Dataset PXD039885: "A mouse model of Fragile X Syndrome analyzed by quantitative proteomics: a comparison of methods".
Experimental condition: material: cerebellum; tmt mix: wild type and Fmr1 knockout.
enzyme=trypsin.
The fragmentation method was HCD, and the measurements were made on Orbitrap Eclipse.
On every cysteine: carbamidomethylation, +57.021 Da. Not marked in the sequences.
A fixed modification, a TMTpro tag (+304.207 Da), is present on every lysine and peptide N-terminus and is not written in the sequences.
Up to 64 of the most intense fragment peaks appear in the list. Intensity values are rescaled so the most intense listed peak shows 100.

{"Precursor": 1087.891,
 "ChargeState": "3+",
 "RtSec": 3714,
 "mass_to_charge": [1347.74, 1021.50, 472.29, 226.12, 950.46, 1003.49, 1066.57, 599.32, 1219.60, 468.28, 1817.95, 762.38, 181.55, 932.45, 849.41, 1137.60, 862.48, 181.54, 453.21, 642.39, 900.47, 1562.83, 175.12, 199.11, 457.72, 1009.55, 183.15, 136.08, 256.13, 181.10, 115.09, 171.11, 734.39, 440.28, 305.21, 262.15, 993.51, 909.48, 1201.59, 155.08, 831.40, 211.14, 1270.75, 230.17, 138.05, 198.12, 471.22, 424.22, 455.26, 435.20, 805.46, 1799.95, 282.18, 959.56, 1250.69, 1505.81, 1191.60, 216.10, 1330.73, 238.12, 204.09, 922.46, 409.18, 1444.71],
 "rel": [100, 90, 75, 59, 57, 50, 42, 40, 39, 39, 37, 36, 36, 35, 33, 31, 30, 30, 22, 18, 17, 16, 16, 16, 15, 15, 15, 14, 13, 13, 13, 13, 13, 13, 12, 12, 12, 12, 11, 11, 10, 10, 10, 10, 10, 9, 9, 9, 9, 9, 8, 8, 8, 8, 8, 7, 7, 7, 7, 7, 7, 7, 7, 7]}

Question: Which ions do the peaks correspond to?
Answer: 175.12 is y1 +R, 262.15 is y2 +S, 472.29 is y4 +PI, 642.39 is y6 +GL, 805.46 is y7 +Y, 862.48 is y8 +G, 1009.55 is y9 +F, 1066.57 is y10 +G, 1137.60 is y11 +A, 1250.69 is y12 +L, 1347.74 is y13 +P, 1505.81 is y15 +GT, 1562.83 is y16 +G, 1817.95 is y19 +PGT, 909.48 is y19++, 468.28 is b1 +Y, 599.32 is b2 +M, 762.38 is b3 +Y, 849.41 is b4 +S, 950.46 is b5 +T, 1021.50 is b6 +A, 1219.60 is b8 +PT, 1444.71 is b10 +PQ, 455.26 is y4-NH3, 1799.95 is y19-H2O, 900.47 is y19-H2O++, 831.40 is b4-H2O, 932.45 is b5-H2O, 1003.49 is b6-H2O, 1201.59 is b8-H2O, 440.28 is a1, 734.39 is a3, 922.46 is a5, 993.51 is a6, 1191.60 is a8, 155.08 is int. PG, 171.11 is int. GL, 181.10 is int. PT-H2O, 183.15 is int. PL-CO, 198.12 is int. PQ-CO, 199.11 is int. PT, 211.14 is int. PL, 216.10 is int. GTG, 226.12 is int. PQ, 238.12 is int. PGT-H2O, 256.13 is int. PGT, 282.18 is int. PLA, 424.22 is int. PTPQ, 471.22 is int. PGTGGT, 136.08 is imm. Y, 305.21 is whole tag

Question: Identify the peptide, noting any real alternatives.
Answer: YMYSTAPTPQPGTGGTPLAGFGYGLPISR [very strong, 99%]

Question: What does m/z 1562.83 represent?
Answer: mz=1562.83; ion=y16; description=the last 16 residues (GGTPLAGFGYGLPISR), charge 1+

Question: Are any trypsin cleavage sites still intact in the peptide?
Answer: No.

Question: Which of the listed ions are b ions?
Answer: b1, b2, b3, b4, b5, b6, b8 and b10.